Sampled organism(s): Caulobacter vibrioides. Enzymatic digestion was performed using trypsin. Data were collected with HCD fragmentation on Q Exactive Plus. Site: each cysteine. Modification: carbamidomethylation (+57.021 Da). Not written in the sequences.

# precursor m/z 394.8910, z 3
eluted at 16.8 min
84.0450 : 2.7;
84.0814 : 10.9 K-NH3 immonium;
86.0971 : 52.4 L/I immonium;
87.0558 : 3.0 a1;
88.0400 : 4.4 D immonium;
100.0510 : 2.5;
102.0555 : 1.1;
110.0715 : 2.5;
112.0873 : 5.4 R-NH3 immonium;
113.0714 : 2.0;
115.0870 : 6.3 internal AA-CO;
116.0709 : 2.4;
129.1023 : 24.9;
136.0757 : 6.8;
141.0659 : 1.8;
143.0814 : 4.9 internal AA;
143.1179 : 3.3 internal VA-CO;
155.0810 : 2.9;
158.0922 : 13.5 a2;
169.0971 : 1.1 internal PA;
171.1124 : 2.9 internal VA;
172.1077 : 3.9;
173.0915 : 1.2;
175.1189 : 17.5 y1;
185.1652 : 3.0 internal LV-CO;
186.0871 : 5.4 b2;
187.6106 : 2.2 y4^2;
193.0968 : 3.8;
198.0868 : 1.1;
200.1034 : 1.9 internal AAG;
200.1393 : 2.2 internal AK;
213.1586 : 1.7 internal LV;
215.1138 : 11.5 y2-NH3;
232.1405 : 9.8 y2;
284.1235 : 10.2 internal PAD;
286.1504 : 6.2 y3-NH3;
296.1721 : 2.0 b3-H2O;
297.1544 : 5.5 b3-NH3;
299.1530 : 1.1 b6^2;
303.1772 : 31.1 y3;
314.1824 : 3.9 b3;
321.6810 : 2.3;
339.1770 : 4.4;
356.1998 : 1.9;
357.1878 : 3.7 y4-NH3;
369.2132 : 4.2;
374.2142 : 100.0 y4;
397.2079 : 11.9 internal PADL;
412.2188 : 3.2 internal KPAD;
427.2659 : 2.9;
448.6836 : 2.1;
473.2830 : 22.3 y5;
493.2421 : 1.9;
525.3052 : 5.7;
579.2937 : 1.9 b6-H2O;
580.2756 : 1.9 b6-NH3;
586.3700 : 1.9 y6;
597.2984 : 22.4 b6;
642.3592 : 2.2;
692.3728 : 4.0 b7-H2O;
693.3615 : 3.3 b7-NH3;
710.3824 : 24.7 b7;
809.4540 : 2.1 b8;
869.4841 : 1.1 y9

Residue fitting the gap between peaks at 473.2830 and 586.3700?
Spacing 113.0870 -> leucine or isoleucine (L/I), residue mass 113.0841.

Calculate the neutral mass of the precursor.
A neutral mass of 1181.651 Da follows from (m/z − 1.00728) × 3.

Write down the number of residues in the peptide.
12 amino acid residues.

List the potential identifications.
  NAKPADLVAAGR (near certain)